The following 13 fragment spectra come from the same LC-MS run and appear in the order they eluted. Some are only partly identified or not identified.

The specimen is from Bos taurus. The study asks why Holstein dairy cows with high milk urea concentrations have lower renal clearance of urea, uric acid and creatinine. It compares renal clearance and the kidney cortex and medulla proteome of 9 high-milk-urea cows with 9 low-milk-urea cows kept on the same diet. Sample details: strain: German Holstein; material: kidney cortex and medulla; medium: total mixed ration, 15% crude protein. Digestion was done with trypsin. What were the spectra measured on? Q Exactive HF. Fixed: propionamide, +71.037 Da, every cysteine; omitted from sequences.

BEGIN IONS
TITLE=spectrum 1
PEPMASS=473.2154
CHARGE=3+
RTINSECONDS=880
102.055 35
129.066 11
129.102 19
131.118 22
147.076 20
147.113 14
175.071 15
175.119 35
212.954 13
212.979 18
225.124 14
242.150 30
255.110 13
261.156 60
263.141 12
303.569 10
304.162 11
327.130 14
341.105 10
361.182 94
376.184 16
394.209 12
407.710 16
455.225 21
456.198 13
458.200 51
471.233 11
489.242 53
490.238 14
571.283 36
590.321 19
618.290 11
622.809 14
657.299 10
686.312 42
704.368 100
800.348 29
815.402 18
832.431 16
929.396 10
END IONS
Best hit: DRGELN(+0.98)NEQGER [95%]
Monoisotopic mass: 1416.6229 Da | Error: +1.0 ppm | Matched intensity: 45% | Protein's organism: Bos taurus | Residues whose order the peaks leave open: D1-E4
Interpreted peaks:
| m/z | ion |
|---|---|
| 361.182 | y3 |
| 489.242 | y4 |
| 458.200 | b4 |
| 686.312 | b6 |
| 571.283 | b5 |
| 102.055 | Imm-E |
| 175.119 | y1 |
| 800.348 | b7 |
| 456.198 | b8-H2O++ |
| 255.110 | b2-NH3 |
| 304.162 | y2 |
| 471.233 | y4-H2O |
| 618.290 | y5 |
| 929.396 | b8 |

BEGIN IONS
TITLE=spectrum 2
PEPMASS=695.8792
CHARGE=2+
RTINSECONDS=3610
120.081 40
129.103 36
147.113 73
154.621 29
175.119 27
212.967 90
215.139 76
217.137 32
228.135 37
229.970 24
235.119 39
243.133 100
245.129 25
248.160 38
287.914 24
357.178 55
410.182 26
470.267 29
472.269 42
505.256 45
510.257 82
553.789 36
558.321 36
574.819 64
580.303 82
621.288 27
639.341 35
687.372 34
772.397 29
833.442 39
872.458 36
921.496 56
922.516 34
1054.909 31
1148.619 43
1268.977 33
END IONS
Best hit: IENLELVPVNTK with a sodium ion in place of a proton (+21.982 Da) (unlocalised) [90%]
Protein's organism: Bos taurus
Interpreted peaks:
| m/z | ion |
|---|---|
| 243.133 | b2 |
| 215.139 | a2 |
| 147.113 | y1 |
| 574.819 | y10++ |
| 921.496 | y8 |
| 357.178 | b3 |
| 1148.619 | y10 |
| 833.442 | b7 |
| 248.160 | y2 |
| 228.135 | internal-NL |
| 558.321 | y5 |
| 129.103 | y1-H2O |
| 639.341 | y11++ |
| 687.372 | prec-NH3++ |
| 470.267 | b4 |
| 621.288 | b5 |

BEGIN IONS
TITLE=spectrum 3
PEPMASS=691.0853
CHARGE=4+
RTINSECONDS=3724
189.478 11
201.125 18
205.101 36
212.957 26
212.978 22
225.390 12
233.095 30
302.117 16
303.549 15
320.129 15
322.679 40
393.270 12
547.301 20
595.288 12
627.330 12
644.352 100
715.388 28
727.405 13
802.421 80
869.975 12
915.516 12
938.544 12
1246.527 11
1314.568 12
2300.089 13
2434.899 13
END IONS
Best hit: TMSIVSYNHLGNNDGQNLSAPPQFR as its M+1 isotope [85%]
Monoisotopic mass: 2759.3086 Da | Matched intensity: 65% | Protein's organism: Bos taurus | Residues whose order the peaks leave open: T1-M2, I4-L18, P22-R25
Interpreted peaks:
| m/z | ion |
|---|---|
| 644.352 | y5 |
| 802.421 | y7 |
| 322.679 | y5++ |
| 205.101 | a2 |
| 233.095 | b2 |
| 715.388 | y6 |
| 547.301 | y4 |
| 201.125 | internal-SI |
| 302.117 | b3-H2O |
| 320.129 | b3 |
| 627.330 | y5-NH3 |

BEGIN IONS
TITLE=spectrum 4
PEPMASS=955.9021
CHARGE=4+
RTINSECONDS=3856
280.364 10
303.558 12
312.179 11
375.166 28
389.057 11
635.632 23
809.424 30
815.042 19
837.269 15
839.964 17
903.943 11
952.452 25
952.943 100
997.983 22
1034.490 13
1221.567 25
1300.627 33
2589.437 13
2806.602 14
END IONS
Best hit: DGPMCMMDNQGGAPNYYPN(+0.98)SFSAPEHQPSALEHR [45%]
Interpreted peaks:
| m/z | ion |
|---|---|
| 952.943 | y17++ |
| 1300.627 | y11 |
| 809.424 | y7 |
| 375.166 | internal-PNY |
| 1221.567 | y21++ |
| 635.632 | y17+++ |
| 837.269 | b7 |
| 1034.490 | y18++ |
| 312.179 | y2 |

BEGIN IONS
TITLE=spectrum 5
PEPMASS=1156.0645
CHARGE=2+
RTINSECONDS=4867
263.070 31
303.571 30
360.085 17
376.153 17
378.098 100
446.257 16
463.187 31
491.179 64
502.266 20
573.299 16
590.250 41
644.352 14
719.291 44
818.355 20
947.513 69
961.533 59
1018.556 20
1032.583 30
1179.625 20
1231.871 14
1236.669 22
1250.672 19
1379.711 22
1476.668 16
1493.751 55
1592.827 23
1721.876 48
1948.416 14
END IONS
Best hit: DM(+15.99)DLVEVNE(+14.02)AFAPQYLAVEK [30%]; else DM(+15.99)DLVEVNEAFAPQYLAVE(+14.02)K [10%]
Interpreted peaks, assuming the first:
| m/z | ion |
|---|---|
| 378.098 | b3 |
| 947.513 | y8 |
| 491.179 | b4 |
| 1493.751 | y13 |
| 1721.876 | y15 |
| 719.291 | b6 |
| 590.250 | b5 |
| 463.187 | a4 |
| 263.070 | b2 |
| 1592.827 | y14 |
| 1236.669 | y11 |
| 1379.711 | y12 |
| 818.355 | b7 |
| 1018.556 | y9 |
| 502.266 | internal-PQYL |
| 360.085 | b3-H2O |
| 376.153 | internal-M(+15.99)DL |
| 573.299 | internal-PQYLA |
| 446.257 | y4 |

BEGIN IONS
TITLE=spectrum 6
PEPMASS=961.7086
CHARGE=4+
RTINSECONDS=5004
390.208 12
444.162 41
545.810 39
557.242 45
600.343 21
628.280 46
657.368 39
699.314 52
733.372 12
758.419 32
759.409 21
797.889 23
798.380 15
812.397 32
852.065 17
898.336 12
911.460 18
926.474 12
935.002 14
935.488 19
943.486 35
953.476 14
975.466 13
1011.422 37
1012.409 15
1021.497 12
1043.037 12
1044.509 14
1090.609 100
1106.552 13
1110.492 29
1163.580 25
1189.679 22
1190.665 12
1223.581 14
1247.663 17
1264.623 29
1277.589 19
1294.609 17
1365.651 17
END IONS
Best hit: LSAM(+15.99)GLGYEDIDEIAPHIVYCSITGYGQTGPLSQR as its M+2 isotope [55%]
Interpreted peaks:
| m/z | ion |
|---|---|
| 657.368 | y6 |
| 943.486 | y9 |
| 758.419 | y7 |
| 1264.623 | y12 |
| 1163.580 | y11 |
| 600.343 | y5 |
| 1106.552 | y10 |
| 390.208 | y3 |
| 926.474 | y9-NH3 |

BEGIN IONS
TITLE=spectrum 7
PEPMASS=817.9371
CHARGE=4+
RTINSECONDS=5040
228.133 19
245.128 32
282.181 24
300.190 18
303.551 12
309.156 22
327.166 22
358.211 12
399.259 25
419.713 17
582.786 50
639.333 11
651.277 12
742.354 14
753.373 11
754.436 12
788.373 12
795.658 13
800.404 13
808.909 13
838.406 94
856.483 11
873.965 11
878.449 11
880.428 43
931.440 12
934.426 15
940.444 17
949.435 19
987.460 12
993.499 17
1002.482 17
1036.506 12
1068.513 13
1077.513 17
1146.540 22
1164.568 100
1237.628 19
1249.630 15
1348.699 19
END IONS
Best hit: VTVVVQQLPAVHEAFQPFLPTQPSAYWSK as its M+1 isotope [90%]
Monoisotopic mass: 3266.7128 Da | Matched intensity: 59% | Protein's organism: Bos taurus | Residues whose order the peaks leave open: V1-V3, V5-Q7, L8-Q16, P17-F18, P20-Q22, P23-K29
Interpreted peaks:
| m/z | ion |
|---|---|
| 1164.568 | y10 |
| 838.406 | y7 |
| 582.786 | y10++ |
| 245.128 | internal-PF |
| 399.259 | b4 |
| 282.181 | b3-H2O |
| 327.166 | internal-PTQ |
| 1146.540 | y10-H2O |
| 309.156 | internal-PTQ-H2O |
| 228.133 | internal-VQ |
| 949.435 | y8-NH3 |
| 300.190 | b3 |
| 419.713 | y7++ |
| 358.211 | internal-PFL |
| 754.436 | b7 |
| 873.965 | b16++ |
| 639.333 | y11++ |

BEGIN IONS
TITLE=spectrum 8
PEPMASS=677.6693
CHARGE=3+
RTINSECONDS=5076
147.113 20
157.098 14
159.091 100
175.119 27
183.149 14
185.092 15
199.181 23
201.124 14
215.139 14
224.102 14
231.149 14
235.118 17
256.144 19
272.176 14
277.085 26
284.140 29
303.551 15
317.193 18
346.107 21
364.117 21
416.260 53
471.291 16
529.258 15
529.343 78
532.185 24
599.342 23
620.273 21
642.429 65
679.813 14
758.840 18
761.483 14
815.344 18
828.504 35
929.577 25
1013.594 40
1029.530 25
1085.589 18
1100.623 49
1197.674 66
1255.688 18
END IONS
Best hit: M(+15.99)ESWPWPSGGAWLLVAAR as its M+1 isotope [99%]
Monoisotopic mass: 2028.9880 Da | Matched intensity: 67% | Protein's organism: Bos taurus | Residues whose order the peaks leave open: M1-E2, W4-W6, G9-A11
Interpreted peaks:
| m/z | ion |
|---|---|
| 159.091 | Imm-W |
| 529.343 | y5 |
| 1197.674 | y12 |
| 642.429 | y6 |
| 416.260 | y4 |
| 1100.623 | y11 |
| 1013.594 | y10 |
| 828.504 | y7 |
| 284.140 | internal-WP |
| 175.119 | y1 |
| 277.085 | b2 |
| 532.185 | b4-H2O |
| 599.342 | y12++ |
| 364.117 | b3 |
| 346.107 | b3-H2O |
| 256.144 | internal-WP-CO |
| 317.193 | y3 |
| 185.092 | internal-PS |
| 157.098 | internal-PS-CO |

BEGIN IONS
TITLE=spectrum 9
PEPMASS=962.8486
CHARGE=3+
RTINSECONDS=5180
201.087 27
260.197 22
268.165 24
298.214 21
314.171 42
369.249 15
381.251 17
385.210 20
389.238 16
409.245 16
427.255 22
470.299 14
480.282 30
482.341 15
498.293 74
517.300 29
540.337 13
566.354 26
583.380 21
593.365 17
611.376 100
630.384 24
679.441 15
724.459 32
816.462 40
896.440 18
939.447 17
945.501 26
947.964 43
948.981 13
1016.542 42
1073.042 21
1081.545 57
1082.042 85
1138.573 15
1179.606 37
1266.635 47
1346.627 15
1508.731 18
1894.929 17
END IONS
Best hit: EALLALLPGLPTSTNQSYAEWLQELK as its M+1 isotope [99%]
Monoisotopic mass: 2884.5222 Da | Matched intensity: 85% | Protein's organism: Bos taurus | Residues whose order the peaks leave open: E1-A2, P8-L10, P11-T14, N15-Q16, L25-K26
Interpreted peaks:
| m/z | ion |
|---|---|
| 611.376 | b6 |
| 1082.042 | y19++ 13C |
| 498.293 | b5 |
| 1081.545 | y19++ |
| 1266.635 | y10 |
| 947.964 | y16++ |
| 314.171 | b3 |
| 1016.542 | y8 |
| 816.462 | y6 |
| 1179.606 | y9 |
| 724.459 | b7 |
| 480.282 | b5-H2O |
| 517.300 | y4 |
| 201.087 | b2 |
| 945.501 | y7 |
| 268.165 | internal-LPG |
| 630.384 | y5 |
| 427.255 | b4 |
| 260.197 | y2 |
| 583.380 | a6 |
| 298.214 | internal-ALL |
| 1508.731 | y12 |
| 593.365 | b6-H2O |
| 939.447 | y16-NH3++ |
| 1894.929 | y16 |
| 381.251 | internal-LLPG |
| 409.245 | b4-H2O |
| 389.238 | y3 |
| 369.249 | internal-ALLA |
| 470.299 | a5 |

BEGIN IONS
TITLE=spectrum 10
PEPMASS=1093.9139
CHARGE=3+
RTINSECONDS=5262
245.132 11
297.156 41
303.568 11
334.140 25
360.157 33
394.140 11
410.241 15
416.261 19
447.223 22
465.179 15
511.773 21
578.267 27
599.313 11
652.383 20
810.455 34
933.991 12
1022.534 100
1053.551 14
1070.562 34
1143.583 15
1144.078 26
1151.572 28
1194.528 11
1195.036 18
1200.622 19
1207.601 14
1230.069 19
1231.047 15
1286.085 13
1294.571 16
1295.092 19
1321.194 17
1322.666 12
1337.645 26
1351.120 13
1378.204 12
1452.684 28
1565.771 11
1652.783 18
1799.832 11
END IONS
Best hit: DLPAQLLELYQQGFSLAALHPFVQPTPER as its M+1 isotope [55%]
Interpreted peaks:
| m/z | ion |
|---|---|
| 1070.562 | y9 |
| 1144.078 | y20++ 13C |
| 1321.194 | y23++ |
| 1143.583 | y20++ |
| 1053.551 | y9-NH3 |
| 1207.601 | y10 |
| 933.991 | y17++ |
| 599.313 | y5 |

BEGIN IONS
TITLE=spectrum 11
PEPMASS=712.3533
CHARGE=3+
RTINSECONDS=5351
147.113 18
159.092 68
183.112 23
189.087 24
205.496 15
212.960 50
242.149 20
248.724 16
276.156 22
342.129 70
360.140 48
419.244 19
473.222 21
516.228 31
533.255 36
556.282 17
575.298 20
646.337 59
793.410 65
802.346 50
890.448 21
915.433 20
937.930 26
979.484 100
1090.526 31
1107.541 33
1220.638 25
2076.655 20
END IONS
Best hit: not identified

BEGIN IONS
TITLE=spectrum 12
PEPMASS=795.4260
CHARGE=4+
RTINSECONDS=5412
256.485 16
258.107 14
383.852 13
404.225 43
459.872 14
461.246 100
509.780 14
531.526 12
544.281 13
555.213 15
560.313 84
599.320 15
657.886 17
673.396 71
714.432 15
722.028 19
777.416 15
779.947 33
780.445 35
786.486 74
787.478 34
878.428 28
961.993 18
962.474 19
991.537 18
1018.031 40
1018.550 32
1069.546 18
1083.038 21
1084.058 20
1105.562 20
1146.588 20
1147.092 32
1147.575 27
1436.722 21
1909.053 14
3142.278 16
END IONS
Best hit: VPGPVQQALQSAEMKLDEIEQVILVGGATR as its M+2 isotope [35%]; else VPGPVQQALQSAEMKLDEIEQ(+0.98)VILVGGATR as its M+1 isotope [25%]; else VPGPVQQALQ(+0.98)SAEMKLDEIEQVILVGGATR as its M+1 isotope [20%]
Protein's organism: Bos taurus
Interpreted peaks, assuming the first:
| m/z | ion |
|---|---|
| 461.246 | y5 |
| 560.313 | y6 |
| 786.486 | y8 |
| 673.396 | y7 |
| 404.225 | y4 |
| 1018.031 | b19++ |
| 1147.092 | b21++ 13C |
| 1018.550 | b10 |
| 1436.722 | b14 |
| 1146.588 | b21++ |
| 777.416 | b8 |
| 258.107 | internal-EQ |

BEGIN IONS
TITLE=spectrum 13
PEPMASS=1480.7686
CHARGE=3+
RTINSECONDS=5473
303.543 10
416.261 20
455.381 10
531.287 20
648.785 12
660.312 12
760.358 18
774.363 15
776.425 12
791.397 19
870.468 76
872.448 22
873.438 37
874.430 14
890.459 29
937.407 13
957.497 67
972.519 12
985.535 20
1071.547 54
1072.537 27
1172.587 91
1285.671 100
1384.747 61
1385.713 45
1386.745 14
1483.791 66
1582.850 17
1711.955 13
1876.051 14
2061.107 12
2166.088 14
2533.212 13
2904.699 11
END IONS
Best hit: LAELNSYVPVSAYTGPLVEDFLSDFQVVVLTNSPLEDQLR as its M+2 isotope [90%]
Monoisotopic mass: 4437.2632 Da | Matched intensity: 68% | Protein's organism: Bos taurus | Residues whose order the peaks leave open: L1-Y7, P9-V27, P34-E36, Q38-R40
Interpreted peaks:
| m/z | ion |
|---|---|
| 1285.671 | y11 |
| 1172.587 | y10 |
| 870.468 | y7 |
| 957.497 | y8 |
| 1483.791 | y13 |
| 1384.747 | y12 |
| 1071.547 | y9 |
| 873.438 | b8-NH3 |
| 890.459 | b8 |
| 872.448 | b8-H2O |
| 531.287 | y4 |
| 416.261 | y3 |
| 791.397 | b7 |
| 774.363 | b7-NH3 |